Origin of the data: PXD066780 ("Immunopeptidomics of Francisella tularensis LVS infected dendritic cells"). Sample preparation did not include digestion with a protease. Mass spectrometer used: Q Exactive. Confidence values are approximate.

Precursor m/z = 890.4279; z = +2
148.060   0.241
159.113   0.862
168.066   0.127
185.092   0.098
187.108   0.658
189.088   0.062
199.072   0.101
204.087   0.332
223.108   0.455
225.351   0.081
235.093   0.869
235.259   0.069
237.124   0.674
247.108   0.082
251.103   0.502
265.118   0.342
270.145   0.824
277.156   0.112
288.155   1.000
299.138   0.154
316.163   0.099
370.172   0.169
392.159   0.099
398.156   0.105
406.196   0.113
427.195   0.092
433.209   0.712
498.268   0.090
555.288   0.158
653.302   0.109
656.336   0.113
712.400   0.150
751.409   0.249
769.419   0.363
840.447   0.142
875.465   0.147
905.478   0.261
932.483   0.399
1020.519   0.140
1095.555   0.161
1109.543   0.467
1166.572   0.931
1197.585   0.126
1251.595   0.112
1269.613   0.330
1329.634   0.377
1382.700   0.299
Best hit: SVTYYGPSGQKTIYSE, 99%
Calculated mass: 1778.8363 Da
Precursor mass error: +2.8 ppm
Intensity explained: 73%
Bond coverage: 9 of 15
Organism: Mus musculus
Residues the ladder does not order: S1-V2, P7-T12
Annotation: 148.060: y1, 159.113: a2, 185.092: internal PS, 187.108: b2, 223.108: internal YS-CO, 235.093: y2, 237.124: internal TY-CO, 247.108: internal TY-H2O, 251.103: internal YS, 265.118: internal TY, 270.145: b3-H2O, 277.156: internal IY, 288.155: b3, 370.172: internal PSGQ, 398.156: y3, 433.209: b4-H2O, 498.268: internal PSGQK, 1109.543: y10, 1166.572: y11, 1251.595: b12-H2O, 1269.613: b12, 1329.634: y12, 1382.700: b13